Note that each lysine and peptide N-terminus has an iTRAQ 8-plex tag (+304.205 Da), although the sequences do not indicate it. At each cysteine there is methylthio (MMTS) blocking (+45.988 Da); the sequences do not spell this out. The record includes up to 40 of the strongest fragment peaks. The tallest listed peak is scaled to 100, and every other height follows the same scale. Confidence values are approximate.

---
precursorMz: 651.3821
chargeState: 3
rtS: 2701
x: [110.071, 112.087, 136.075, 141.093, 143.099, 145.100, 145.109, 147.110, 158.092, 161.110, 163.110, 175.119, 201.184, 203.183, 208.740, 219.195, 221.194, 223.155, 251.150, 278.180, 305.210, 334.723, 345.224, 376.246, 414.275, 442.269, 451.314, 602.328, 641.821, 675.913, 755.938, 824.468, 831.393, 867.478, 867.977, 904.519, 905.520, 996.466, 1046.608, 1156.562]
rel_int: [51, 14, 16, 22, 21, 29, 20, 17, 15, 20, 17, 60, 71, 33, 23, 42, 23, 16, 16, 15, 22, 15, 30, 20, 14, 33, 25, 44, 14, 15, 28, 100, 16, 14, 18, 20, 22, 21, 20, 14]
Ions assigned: H immonium at 110.071; R-NH3 immonium at 112.087; y1-NH3 at 158.092; y1 at 175.119; b2++ at 278.180; tag ion at 305.210; b3++ at 334.723; y3 at 345.224; a1 at 414.275; b1 at 442.269; y5 at 602.328; b9++ at 675.913; y13++ at 755.938; y7 at 831.393
Best candidate: HLLLAIRNDQELGR (99%)
Chemical formula: C78[13C]7H146N27[15N]O24 | Calculated mass: 1951.1270 Da | Explained intensity: 36% | Cleavages seen: 7 of 13 | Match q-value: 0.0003

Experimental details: The sample was prepared from Triticum aestivum. Flag leaf protein extracted in SDS buffer, chloroform/methanol precipitated, trypsin digested, reduced/alkylated (TCEP/MMTS), iTRAQ 8-plex labelled and pooled; high-pH C18 fractionation into 12 fractions; nanoLC C18 on Q Exactive HF, data-dependent MS/MS. Experimental condition: strain: near-isogenic line pair qDSI.4B.1-8; material: flag leaf; time: 7 days after anthesis; fraction: 8. Peptides were produced with trypsin as the protease. Spectra were acquired on Q Exactive HF.